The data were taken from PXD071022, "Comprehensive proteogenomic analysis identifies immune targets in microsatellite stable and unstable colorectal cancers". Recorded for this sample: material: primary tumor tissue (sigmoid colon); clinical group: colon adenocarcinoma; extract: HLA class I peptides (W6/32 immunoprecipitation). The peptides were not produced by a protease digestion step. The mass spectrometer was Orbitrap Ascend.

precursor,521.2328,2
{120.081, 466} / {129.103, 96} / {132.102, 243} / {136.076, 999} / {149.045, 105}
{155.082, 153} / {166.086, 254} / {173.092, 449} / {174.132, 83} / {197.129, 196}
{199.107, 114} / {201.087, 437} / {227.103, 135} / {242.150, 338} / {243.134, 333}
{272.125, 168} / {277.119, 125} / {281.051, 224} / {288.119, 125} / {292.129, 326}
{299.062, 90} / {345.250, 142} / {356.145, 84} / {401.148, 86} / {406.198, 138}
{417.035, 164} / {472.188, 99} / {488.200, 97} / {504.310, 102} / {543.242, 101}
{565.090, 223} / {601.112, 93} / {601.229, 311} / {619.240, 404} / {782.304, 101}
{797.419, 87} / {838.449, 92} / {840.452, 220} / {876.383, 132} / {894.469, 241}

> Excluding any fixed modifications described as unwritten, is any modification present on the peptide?
No, there is none to report.

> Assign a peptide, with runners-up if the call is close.
AEAESMYQI - 99%

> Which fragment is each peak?
132.102 y(1) +I, 201.087 b(2) +AE, 272.125 b(3) +A, 488.200 b(5) +ES, 619.240 b(6) +M, 782.304 b(7) +Y, 242.150 y(2)-H2O, 243.134 y(2)-NH3, 406.198 y(3)-NH3, 601.229 b(6)-H2O, 173.092 a(2), 288.119 int AES, 292.129 int YQ, 136.076 imm Y

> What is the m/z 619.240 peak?
At m/z 619.240 the ion is b(6), which denotes the first 6 residues (AEAESM), charge 1+.

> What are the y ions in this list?
y1.

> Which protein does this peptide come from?
Keratin, type II cytoskeletal 8 (KRT8, P05787), residues 276 to 284.